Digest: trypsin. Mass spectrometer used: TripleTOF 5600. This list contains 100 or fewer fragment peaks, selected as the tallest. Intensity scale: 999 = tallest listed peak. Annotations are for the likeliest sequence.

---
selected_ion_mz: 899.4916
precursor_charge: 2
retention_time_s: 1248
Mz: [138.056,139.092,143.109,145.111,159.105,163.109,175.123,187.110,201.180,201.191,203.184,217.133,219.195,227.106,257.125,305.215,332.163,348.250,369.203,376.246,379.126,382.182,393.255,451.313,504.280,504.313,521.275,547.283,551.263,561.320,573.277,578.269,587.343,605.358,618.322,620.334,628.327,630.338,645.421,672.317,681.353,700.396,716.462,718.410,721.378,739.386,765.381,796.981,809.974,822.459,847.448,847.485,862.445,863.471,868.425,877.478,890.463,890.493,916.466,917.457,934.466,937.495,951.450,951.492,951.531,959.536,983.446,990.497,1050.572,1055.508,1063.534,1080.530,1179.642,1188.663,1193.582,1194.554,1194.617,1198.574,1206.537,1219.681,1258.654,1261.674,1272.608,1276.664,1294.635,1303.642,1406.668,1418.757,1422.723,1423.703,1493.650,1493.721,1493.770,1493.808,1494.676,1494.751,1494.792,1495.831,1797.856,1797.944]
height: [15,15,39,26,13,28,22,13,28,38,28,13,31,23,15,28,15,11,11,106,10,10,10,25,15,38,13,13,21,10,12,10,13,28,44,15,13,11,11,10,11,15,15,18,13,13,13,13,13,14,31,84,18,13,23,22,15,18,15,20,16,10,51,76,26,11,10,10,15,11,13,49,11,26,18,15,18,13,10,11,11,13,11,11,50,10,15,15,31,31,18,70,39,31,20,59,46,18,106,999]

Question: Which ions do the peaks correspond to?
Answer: 376.25 is b1, 847.49 is b5, 951.49 is y9, 1080.53 is y10, 504.31 is b2, 1422.72 is y13, 605.36 is b3, 305.22 is cleaved tag, 890.49 is prec-H2O++, 934.47 is y9-NH3, 620.33 is y6, 1418.76 is b11-NH3, 587.34 is b3-H2O, 521.28 is y5, 1276.66 is y12-H2O, 348.25 is a1

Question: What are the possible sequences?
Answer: (+304.21)-AQTLEPFSVSATSR
Confidence: high
Not ruled out: nothing close

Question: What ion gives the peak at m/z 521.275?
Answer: The ion y5 gives the peak at m/z 521.275; it corresponds to the last 5 residues (SATSR), charge 1+.

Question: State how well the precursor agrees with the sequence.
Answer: Theoretical m/z 899.4860; mass error +6.2 ppm.

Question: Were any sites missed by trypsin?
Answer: No missed cleavages.